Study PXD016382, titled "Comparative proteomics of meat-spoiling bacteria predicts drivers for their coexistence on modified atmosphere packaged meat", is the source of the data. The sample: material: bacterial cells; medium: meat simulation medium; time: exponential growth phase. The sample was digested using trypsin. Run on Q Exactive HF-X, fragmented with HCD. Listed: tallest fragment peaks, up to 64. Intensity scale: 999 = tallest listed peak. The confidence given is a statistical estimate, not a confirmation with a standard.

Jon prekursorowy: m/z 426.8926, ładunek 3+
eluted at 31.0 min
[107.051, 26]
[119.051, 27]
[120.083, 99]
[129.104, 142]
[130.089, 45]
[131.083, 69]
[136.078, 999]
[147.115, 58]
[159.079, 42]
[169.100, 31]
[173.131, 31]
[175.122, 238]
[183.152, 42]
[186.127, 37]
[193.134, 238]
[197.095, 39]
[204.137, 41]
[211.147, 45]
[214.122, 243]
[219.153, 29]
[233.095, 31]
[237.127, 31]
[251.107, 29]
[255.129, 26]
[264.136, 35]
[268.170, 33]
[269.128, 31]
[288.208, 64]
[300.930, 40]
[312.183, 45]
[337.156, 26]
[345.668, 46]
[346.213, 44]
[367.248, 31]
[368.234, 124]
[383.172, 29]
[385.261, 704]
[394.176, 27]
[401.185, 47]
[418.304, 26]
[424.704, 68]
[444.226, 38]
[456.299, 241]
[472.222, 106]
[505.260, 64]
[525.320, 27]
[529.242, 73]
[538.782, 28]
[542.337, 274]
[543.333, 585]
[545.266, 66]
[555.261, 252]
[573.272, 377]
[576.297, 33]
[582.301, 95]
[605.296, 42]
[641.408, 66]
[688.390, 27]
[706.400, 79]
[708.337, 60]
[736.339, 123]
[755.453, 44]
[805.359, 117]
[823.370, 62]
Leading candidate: ERDATYSAPLR (99%)
Modified residues: none | Molecular formula: C54H87N17O19 | Calculated monoisotopic mass: 1277.6364 Da | Error: +15.3 ppm | Intensity explained: 70% | Bond coverage: 8 of 10 | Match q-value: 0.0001 | Protein match: DNA-directed RNA polymerase subunit beta (rpoB, A0A1D2JV75) | Position in protein: 83-93 | Observed mass: 1277.656 Da
Fragment annotation: imm(Y) at 136.078, y3 at 385.261, y5 at 543.333, b5 at 573.272, b5-H2O at 555.261, y4 at 456.299, y3^2 at 193.134, y1 at 175.122, y3-NH3 at 368.234, b6 at 736.339, b7-H2O at 805.359, b4 at 472.222, y6 at 706.400, int(SA-CO) at 131.083, y2 at 288.208, b7 at 823.370, a6 at 708.337, b3 at 401.185, int(PL) at 211.147, int(PL-CO) at 183.152, int(SA) at 159.079, a4 at 444.226, int(YS-H2O) at 233.095, b2-NH3 at 269.128, int(AP) at 169.100, y3-H2O at 367.248, int(YS) at 251.107, b3-H2O at 383.172, y5-H2O at 525.320, y6-H2O at 688.390
Likely co-fragmented peptide: VNVPVAQK [z=2] - y1 at 147.115, b2 at 214.122, y3 at 346.213, y5 at 542.337, y6 at 641.408, y7 at 755.453